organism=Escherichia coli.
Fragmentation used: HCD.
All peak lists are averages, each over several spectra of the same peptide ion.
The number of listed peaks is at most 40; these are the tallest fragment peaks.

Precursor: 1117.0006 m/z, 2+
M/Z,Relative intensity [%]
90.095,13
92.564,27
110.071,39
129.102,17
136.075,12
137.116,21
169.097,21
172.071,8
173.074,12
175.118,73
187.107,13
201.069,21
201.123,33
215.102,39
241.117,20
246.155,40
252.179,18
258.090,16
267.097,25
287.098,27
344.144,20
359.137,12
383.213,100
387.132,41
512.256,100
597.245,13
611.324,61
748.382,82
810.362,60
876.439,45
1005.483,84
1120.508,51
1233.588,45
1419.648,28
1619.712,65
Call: VDLDGNPCGELDEQHVEHAR
How sure: 99%
Close rivals: none found
Molecular formula: C91H141N29O35S | Intensity explained: 83% | Cleavages seen: 13 of 19 | Protein match: RNA chaperone ProQ (proQ, P45577) | Residues: 81-100 | Order taken from the database: V1-D2, L3-N6, P7-C8, G9-E10
Fragment matches: 110.071 [imm(H)]; 172.071 [int(GN)]; 173.074 [int(PC-CO)]; 175.118 [y(1)]; 187.107 [a(2)]; 201.069 [int(PC)]; 215.102 [b(2)]; 246.155 [y(2)]; 258.090 [int(PCG)]; 287.098 [int(DGN)]; 344.144 [int(DLD)]; 383.213 [y(3)]; 387.132 [int(PCGE)]; 512.256 [y(4)]; 597.245 [b(6)-NH3]; 611.324 [y(5)]; 748.382 [y(6)]; 810.362 [y(14)²⁺]; 876.439 [y(7)]; 1005.483 [y(8)]; 1120.508 [y(9)]; 1233.588 [y(10)]; 1419.648 [y(12)]; 1619.712 [y(14)]